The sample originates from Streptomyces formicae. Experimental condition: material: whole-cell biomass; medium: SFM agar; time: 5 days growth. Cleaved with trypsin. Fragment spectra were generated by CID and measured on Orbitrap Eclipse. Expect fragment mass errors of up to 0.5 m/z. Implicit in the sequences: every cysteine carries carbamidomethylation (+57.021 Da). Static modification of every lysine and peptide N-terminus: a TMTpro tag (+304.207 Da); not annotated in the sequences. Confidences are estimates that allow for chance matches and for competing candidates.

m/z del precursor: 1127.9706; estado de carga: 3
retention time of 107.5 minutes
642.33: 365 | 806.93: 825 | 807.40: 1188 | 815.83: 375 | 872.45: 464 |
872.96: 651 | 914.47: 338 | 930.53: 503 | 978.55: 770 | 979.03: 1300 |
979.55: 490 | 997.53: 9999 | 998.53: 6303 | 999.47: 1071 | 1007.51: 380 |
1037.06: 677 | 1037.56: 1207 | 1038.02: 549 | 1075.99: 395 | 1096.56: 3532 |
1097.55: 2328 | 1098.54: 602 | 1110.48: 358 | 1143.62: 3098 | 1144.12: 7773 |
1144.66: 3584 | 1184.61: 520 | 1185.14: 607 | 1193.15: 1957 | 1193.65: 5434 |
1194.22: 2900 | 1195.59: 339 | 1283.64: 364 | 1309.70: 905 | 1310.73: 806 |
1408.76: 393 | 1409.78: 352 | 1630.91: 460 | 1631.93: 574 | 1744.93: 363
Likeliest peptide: LLASLGAGGASVETVLTEVNVVPGGVVQGEVR
Estimated probability: 0.60
Precursor neutral mass: 3380.890 Da
Fragment matches: 872.45 -> b16 2+; 930.53 -> b7; 978.55 -> b18-H2O 2+; 997.53 -> y10; 998.53 -> y10 iso1; 1037.56 -> b19 2+; 1096.56 -> y11; 1097.55 -> y11 iso1; 1144.12 -> b21 2+; 1193.65 -> b22 2+; 1195.59 -> y12; 1283.64 -> b12-H2O; 1309.70 -> y13; 1310.73 -> y13 iso1; 1408.76 -> y14; 1409.78 -> y14 iso1; 1630.91 -> b15; 1631.93 -> b15 iso1